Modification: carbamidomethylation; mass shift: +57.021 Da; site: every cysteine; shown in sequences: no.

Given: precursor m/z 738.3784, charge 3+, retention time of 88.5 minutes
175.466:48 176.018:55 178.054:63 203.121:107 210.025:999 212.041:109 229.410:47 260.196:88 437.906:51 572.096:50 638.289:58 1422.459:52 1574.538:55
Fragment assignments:
y2 +IK: 260.196
b6: 638.289
Rank 1: ADGKEHPSTLAQQQSLFDIK
Estimated confidence: 0.60
Not ruled out: -
Observed mass: 2212.113 Da

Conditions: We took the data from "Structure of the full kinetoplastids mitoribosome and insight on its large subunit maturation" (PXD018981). Species in the dataset: Leishmania tarentolae and Trypanosoma cruzi cruzi. The proteins underwent trypsin digestion. Measured on Q Exactive (HCD).